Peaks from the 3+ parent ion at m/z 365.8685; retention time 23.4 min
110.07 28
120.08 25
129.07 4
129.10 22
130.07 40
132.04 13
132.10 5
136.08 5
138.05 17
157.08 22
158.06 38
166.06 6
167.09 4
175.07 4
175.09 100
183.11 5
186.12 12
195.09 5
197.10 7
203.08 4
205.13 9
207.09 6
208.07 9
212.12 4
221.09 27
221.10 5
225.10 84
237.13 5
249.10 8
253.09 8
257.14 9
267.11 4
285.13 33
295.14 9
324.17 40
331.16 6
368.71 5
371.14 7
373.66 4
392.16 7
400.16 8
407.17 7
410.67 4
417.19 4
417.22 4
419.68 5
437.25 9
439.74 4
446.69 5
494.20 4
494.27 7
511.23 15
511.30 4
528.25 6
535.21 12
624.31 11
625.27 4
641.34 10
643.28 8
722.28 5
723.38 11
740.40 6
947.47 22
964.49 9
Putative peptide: SHVIGKGGNNI
Est. probability: 99%
PTMs: none; Elemental formula: C46H78N16O15; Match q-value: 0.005; Species: Homo sapiens; Measured neutral mass: 1094.584 Da
Labelled peaks:
110.07 28 immonium H
120.08 25 n/a
129.07 4 n/a
129.10 22 n/a
130.07 40 n/a
132.04 13 n/a
132.10 5 y1
136.08 5 n/a
138.05 17 n/a
157.08 22 n/a
158.06 38 n/a
166.06 6 n/a
167.09 4 n/a
175.07 4 n/a
175.09 100 n/a
183.11 5 n/a
186.12 12 n/a
195.09 5 n/a
197.10 7 a2
203.08 4 n/a
205.13 9 n/a
207.09 6 b2-H2O
208.07 9 n/a
212.12 4 n/a
221.09 27 n/a
221.10 5 n/a
225.10 84 b2
237.13 5 n/a
249.10 8 n/a
253.09 8 n/a
257.14 9 n/a
267.11 4 n/a
285.13 33 n/a
295.14 9 n/a
324.17 40 b3
331.16 6 n/a
368.71 5 b8²⁺
371.14 7 n/a
373.66 4 n/a
392.16 7 n/a
400.16 8 n/a
407.17 7 n/a
410.67 4 n/a
417.19 4 n/a
417.22 4 b9-NH3²⁺
419.68 5 n/a
437.25 9 b4
439.74 4 n/a
446.69 5 n/a
494.20 4 n/a
494.27 7 b5
511.23 15 n/a
511.30 4 n/a
528.25 6 n/a
535.21 12 n/a
624.31 11 n/a
625.27 4 n/a
641.34 10 n/a
643.28 8 n/a
722.28 5 n/a
723.38 11 n/a
740.40 6 n/a
947.47 22 b10-NH3
964.49 9 b10

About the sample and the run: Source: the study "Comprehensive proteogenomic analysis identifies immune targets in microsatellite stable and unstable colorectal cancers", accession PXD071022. Material from Homo sapiens was analysed. Protease treatment was omitted before the peptides were measured. These spectra were measured on Orbitrap Ascend.